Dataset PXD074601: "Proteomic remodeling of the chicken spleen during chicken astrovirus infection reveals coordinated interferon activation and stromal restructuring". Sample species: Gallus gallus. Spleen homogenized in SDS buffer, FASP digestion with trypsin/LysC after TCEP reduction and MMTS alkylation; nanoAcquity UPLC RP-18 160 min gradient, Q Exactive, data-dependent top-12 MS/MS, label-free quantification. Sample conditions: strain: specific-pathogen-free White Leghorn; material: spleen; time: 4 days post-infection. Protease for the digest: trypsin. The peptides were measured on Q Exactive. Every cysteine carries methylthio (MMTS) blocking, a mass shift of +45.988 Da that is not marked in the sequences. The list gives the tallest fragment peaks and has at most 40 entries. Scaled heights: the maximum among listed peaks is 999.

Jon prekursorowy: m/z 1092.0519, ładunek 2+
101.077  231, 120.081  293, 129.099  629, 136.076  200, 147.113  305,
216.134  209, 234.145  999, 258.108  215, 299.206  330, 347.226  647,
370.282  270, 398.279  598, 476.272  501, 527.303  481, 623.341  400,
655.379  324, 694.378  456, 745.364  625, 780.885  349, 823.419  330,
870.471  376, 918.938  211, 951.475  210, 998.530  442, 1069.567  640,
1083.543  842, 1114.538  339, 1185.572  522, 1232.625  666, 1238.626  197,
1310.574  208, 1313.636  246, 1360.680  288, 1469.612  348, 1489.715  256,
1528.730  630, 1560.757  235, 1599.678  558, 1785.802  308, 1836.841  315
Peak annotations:
120.08 → F immonium
136.08 → Y immonium
147.11 → y1
216.13 → y2-H2O
234.15 → y2
258.11 → internal EQ
299.21 → b3
347.23 → y3
370.28 → a4
398.28 → b4
476.27 → y4
623.34 → y5
655.38 → b6
694.38 → y6
745.36 → b13^2
780.89 → b14^2
823.42 → y7
870.47 → b8
918.94 → b16^2
951.48 → y8
998.53 → b9
1069.57 → b10
1083.54 → p-NH3^2
1114.54 → y9
1185.57 → y10
1232.63 → b11
1313.64 → y11
1360.68 → b12
1489.72 → b13
1528.73 → y13
1560.76 → b14
1785.80 → y15
1836.84 → b16
Candidate: KGIVEQSQQAYQEAFEISK (secure)
Modified residues: none; Molecular formula: C96H151N25O33; Theoretical neutral mass: 2182.0906 Da; Mass error: -0.6 ppm; Explained intensity: 84%; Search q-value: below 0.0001; From protein: 14-3-3 protein zeta (YWHAZ, Q5ZKC9); Taxon: Gallus gallus; Measured neutral mass: 2182.089 Da; Stretches of unproven order: K1-I3, E5-Q6, S7-Q8